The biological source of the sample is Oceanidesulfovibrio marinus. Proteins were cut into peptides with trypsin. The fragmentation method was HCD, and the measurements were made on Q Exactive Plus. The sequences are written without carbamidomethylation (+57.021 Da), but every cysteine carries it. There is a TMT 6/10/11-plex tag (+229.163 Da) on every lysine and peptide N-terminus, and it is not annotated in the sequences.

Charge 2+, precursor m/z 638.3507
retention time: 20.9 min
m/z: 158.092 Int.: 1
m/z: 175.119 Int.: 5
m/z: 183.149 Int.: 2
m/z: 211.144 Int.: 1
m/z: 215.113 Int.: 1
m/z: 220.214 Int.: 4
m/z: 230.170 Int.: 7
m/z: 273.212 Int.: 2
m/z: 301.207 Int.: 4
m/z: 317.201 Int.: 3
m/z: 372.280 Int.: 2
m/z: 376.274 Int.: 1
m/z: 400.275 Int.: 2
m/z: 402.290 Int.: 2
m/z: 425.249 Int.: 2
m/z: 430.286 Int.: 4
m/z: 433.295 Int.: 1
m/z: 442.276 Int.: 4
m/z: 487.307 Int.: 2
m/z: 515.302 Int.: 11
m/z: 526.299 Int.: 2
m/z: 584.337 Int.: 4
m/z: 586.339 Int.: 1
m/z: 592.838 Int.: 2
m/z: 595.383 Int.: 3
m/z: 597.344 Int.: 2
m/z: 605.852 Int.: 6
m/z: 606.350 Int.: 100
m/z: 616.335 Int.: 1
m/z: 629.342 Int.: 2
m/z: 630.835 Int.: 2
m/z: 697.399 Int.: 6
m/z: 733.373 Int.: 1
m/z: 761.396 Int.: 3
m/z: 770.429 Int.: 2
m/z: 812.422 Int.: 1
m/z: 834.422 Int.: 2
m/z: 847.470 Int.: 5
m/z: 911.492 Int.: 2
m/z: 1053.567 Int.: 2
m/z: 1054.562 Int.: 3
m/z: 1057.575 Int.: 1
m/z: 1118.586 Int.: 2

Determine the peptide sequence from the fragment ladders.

With a charge of 2+, the precursor at m/z 638.3507 amounts to 1274.687 Da as a neutral molecule.

Reading the y ions from the C-terminus, with water plus a proton (19.018) as the start:
y1 175.119: +156.101 = R
y? 442.276: +267.157 = an unresolved gap
y? 761.396: +319.120 = an unresolved gap
Subtracting the last y ion from MH+: 514.30 = tentatively E + R, or V + W, after taking off the terminal +229.16, order unknown

b ions: N-terminus first, starting mass one proton (1.007):
b1 301.207: +300.200 = A with the terminal +229.16
b2 400.275: +99.068 = V
b3 515.302: +115.027 = D
b4 586.339: +71.037 = A
b5 733.373: +147.034 = M(+15.99)
b6 834.422: +101.049 = T

From these steps alone: AVDAM(+15.99)T{267.157}R.

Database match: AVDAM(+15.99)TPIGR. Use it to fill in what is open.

Gap 267.157 -> PIG (267.158)
The whole peptide comes to 1274.686 Da, against 1274.687 measured.

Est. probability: 99%
What each peak is: 175.119 -> y1 | 442.276 -> y4 | 761.396 -> y7 | 301.207 -> b1 | 400.275 -> b2 | 515.302 -> b3 | 586.339 -> b4 | 733.373 -> b5 | 834.422 -> b6 | 158.092 -> y1-NH3 | 215.113 -> y2-NH3 | 425.249 -> y4-NH3 | 526.299 -> y5-NH3 | 697.399 -> y7-CH4SO | 812.422 -> y8-CH4SO | 911.492 -> y9-CH4SO | 273.212 -> a1 | 372.280 -> a2 | 487.307 -> a3 | 606.350 -> parent-CH4SO(2+) | 629.342 -> parent-H2O(2+) | 230.170 -> intact tag